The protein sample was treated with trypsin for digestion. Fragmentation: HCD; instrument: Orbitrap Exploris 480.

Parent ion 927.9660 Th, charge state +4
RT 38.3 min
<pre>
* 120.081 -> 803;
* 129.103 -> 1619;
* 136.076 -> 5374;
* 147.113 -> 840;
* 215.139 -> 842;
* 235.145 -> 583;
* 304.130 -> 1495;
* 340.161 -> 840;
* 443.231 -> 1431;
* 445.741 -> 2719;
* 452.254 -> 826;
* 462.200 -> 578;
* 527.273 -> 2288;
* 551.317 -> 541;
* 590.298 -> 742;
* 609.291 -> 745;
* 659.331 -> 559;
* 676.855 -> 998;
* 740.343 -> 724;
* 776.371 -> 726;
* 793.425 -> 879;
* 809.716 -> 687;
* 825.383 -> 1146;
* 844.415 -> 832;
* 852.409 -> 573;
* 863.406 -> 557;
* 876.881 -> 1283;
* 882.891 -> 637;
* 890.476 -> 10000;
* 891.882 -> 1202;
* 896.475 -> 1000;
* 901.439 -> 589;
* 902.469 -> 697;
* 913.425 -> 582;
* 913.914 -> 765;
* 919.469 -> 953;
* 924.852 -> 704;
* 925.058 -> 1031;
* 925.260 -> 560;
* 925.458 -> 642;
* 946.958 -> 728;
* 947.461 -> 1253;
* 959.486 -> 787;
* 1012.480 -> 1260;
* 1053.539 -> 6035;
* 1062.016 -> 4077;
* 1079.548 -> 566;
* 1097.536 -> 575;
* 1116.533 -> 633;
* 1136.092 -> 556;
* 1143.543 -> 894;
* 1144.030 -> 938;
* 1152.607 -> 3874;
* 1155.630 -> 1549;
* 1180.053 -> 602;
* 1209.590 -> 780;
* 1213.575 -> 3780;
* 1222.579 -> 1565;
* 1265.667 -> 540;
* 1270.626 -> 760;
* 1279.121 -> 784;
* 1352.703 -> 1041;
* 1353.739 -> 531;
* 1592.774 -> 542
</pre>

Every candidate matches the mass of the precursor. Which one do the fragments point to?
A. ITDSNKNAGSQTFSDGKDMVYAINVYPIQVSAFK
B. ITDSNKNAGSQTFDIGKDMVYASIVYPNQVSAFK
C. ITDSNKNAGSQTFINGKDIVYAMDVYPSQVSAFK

(B)
Matching the b and y ions to the spectrum gives 11 for A, 26 for B and 9 for C.

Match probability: 99%
Annotated peaks: imm F = 120.081; y1-H2O = 129.103; imm Y = 136.076; y1 = 147.113; b2 = 215.139; int. PNQ = 340.161; y8^2+ = 445.741; y4 = 452.254; y9^2+ = 527.273; y5 = 551.317; b12^2+ = 609.291; b6 = 659.331; y12^2+ = 676.855; b14^2+ = 740.343; y7 = 793.425; b16^2+ = 825.383; b8 = 844.415; y8 = 890.476; b9 = 901.439; b18^2+ = 946.958; b18^2+ 13C = 947.461; b19^2+ = 1012.480; y9 = 1053.539; b20^2+ = 1062.016; b11 = 1116.533; b21^2+ = 1143.543; y10 = 1152.607; b23-H2O^2+ = 1213.575; b23^2+ = 1222.579; b24-NH3^2+ = 1270.626; b24^2+ = 1279.121; y12 = 1352.703; b15 = 1592.774